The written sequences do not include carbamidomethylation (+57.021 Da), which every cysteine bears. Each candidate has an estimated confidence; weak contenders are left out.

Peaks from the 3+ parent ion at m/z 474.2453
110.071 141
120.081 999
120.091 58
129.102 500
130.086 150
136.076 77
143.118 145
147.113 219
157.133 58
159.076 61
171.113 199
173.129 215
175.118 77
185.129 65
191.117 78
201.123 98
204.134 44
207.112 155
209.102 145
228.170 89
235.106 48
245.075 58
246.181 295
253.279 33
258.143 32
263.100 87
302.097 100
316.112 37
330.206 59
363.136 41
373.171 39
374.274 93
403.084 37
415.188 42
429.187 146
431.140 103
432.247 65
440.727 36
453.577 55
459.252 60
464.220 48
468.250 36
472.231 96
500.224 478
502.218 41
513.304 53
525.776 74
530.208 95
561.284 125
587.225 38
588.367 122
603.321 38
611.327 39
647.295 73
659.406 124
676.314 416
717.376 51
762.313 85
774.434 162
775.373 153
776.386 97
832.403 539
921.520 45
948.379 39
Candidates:
1. HAGYAFDADVKVK, 0.99
Modifications: none; Calculated mass: 1419.7147 Da; Bond coverage: 10 of 12; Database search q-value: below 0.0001; Protein match: CTP synthase (pyrG, A0ABN3ZDM4); Organism: Bacillus atrophaeus; Neutral mass: 1419.714 Da; Order not shown by the fragments: H1-A2, G3-Y4
What each peak is:
120.08: immonium F
129.10: y1-H2O
500.22: b5
246.18: y2
147.11: y1
774.43: y7
207.11: internal-YA-CO
130.09: y1-NH3
429.19: b4
209.10: b2
110.07: immonium H
659.41: y6
588.37: y5
302.10: internal-DAD
472.23: a5
374.27: y3
228.17: y2-H2O
263.10: internal-FD
762.31: b7
136.08: immonium Y
647.30: b6
330.21: y6²⁺
235.11: internal-YA
948.38: b9

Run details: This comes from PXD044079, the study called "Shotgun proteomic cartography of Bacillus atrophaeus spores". Source species: Bacillus atrophaeus ATCC 9372. Experimental condition: strain: ATCC 9372; material: spores; extract: SDS-PAGE single band, trypsin digest. Proteins were digested with trypsin. The data come from Q Exactive HF.